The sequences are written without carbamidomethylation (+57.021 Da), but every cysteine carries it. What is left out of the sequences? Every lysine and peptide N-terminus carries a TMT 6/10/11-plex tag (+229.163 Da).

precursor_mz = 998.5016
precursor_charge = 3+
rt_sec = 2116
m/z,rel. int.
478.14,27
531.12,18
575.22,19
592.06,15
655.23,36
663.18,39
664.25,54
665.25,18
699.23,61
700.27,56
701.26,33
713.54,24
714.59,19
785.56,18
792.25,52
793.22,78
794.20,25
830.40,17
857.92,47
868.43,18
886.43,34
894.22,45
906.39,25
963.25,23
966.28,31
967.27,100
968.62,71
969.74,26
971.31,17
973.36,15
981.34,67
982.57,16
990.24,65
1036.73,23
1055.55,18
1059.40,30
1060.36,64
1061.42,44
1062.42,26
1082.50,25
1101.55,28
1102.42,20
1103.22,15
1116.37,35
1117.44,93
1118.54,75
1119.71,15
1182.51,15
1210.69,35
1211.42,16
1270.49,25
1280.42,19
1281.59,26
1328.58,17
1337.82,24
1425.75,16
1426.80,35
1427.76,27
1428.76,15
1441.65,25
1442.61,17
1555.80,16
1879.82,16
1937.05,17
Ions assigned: 478.14 is y4; 663.18 is y6; 792.25 is y7; 1059.40 is y10; 1116.37 is y11; 906.39 is y17^2; 868.43 is b6; 1082.50 is b8; 1270.49 is b10; 664.25 is b11^2; 857.92 is b14^2; 1101.55 is b19^2
Hits:
  LQ(deam)VEPAVDTSGVQCYGPGIEGQGVFR: weak, 55%
  LQVEPAVDTSGVQCYGPGIEGQ(deam)GVFR: very weak, 20%
Same sequence; the site is what is uncertain.
Observed mass: 2992.483 Da

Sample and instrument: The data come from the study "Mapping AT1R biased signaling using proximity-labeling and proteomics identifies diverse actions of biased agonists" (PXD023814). Sample source (organism): Homo sapiens. The study maps proteins near the angiotensin II type 1 receptor (AT1R) after stimulation with six ligands of different bias (full agonist, partial agonist, G protein-biased and beta-arrestin-biased agonists) at 90 s, 10 min and 60 min, using APEX peroxidase proximity labeling in receptor-overexpressing cells. Biotinylated proteins were enriched and quantified by multiplexed TMT proteomics, with four independent experiments per time point. Experimental condition: material: cells (streptavidin-enriched proximity-labeled proteins); genotype: doxycycline-inducible AT1R-APEX overexpression; extract: biotin-streptavidin enrichment; method: TMT multiplexed labeling, Orbitrap. The proteins were cleaved with trypsin. Precursors were fragmented using CID. Fragment masses are of low resolution, good to about 0.5 m/z.